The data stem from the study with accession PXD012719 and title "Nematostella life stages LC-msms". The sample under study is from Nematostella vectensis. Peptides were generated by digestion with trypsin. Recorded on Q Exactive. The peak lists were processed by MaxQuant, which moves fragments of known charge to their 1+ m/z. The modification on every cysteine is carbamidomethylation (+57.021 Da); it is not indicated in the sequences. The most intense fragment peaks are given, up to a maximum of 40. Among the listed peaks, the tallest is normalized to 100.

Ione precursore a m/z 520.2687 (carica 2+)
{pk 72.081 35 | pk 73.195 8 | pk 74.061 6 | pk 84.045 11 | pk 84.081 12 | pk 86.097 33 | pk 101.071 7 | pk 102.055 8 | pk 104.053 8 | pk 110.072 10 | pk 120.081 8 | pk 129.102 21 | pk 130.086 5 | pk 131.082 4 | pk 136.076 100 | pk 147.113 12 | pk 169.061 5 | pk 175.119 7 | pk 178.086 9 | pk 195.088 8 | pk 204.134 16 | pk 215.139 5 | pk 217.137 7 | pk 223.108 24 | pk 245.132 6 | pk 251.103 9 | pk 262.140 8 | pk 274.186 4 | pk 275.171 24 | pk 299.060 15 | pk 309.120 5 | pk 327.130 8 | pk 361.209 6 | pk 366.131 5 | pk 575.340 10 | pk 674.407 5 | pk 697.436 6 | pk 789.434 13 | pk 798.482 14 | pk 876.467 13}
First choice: YSDVTLVDK (prob. 99%)
Modifications: none; Error: -0.5 ppm; Intensity explained: 62%; Bonds covered: 7 of 8; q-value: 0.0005; Protein: serine--tRNA ligase (NEMVEDRAFT_v1g239510, A7RN37); Protein positions: 27-35; Organism: Nematostella vectensis
What each peak is:
{pk 72.081 35 immonium V | pk 73.195 8 unknown | pk 74.061 6 immonium T | pk 84.045 11 unknown | pk 84.081 12 immonium K-NH3 | pk 86.097 33 immonium L/I | pk 101.071 7 unknown | pk 102.055 8 unknown | pk 104.053 8 unknown | pk 110.072 10 unknown | pk 120.081 8 unknown | pk 129.102 21 y1-H2O+ | pk 130.086 5 y1-NH3+ | pk 131.082 4 unknown | pk 136.076 100 immonium Y | pk 147.113 12 y1+ | pk 169.061 5 unknown | pk 175.119 7 unknown | pk 178.086 9 unknown | pk 195.088 8 unknown | pk 204.134 16 unknown | pk 215.139 5 int. TL | pk 217.137 7 unknown | pk 223.108 24 a2+ | pk 245.132 6 unknown | pk 251.103 9 b2+ | pk 262.140 8 y2+ | pk 274.186 4 unknown | pk 275.171 24 unknown | pk 299.060 15 unknown | pk 309.120 5 unknown | pk 327.130 8 unknown | pk 361.209 6 y3+ | pk 366.131 5 b3+ | pk 575.340 10 y5+ | pk 674.407 5 y6+ | pk 697.436 6 unknown | pk 789.434 13 y7+ | pk 798.482 14 unknown | pk 876.467 13 y8+}